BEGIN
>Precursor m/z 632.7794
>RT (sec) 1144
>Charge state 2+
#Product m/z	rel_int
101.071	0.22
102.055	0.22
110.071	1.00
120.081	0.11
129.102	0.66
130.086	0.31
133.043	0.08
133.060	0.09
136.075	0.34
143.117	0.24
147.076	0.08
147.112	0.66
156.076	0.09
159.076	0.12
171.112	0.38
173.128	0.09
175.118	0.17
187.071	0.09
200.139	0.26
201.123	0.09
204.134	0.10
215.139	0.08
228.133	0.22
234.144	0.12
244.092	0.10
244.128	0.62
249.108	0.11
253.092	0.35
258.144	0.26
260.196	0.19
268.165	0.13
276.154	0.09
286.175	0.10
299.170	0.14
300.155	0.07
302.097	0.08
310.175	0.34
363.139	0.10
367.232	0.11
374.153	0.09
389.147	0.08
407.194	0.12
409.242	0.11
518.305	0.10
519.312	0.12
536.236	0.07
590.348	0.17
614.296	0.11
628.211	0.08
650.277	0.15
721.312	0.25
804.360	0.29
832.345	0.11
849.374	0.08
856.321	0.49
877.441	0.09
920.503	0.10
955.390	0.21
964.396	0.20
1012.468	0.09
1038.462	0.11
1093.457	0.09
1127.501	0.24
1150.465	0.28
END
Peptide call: HDQSC[Carbamidomethyl]LDVYK, 0.90
Molecular formula: C53H81N15O19S
Precursor error: -8.8 ppm
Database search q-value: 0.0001
Source protein: Complement C1q subcomponent subunit B-like isoform X1 (LOC116299674, A0A6P8IDG2)
Cleavage: one end was not made by the enzyme
Order not shown by the fragments: Q3-C5, L6-D7
Peak assignments:
101.071 → imm. Q
110.071 → imm. H
129.102 → y1-H2O
130.086 → y1-NH3
133.043 → imm. C(cam)
136.075 → imm. Y
147.112 → y1
253.092 → b2
310.175 → y2
363.139 → b3-H2O
389.147 → internal-C[Carbamidomethyl]LD
409.242 → y3
628.211 → b5
856.321 → b7
955.390 → b8
1012.468 → y8
1127.501 → y9

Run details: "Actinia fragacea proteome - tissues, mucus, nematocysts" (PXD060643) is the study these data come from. This sample is of Actinia fragacea origin. The sample: extract: SDT buffer protein extract, trypsin digest. Proteins were digested with trypsin. MS/MS on Q Exactive HF, fragmentation by HCD.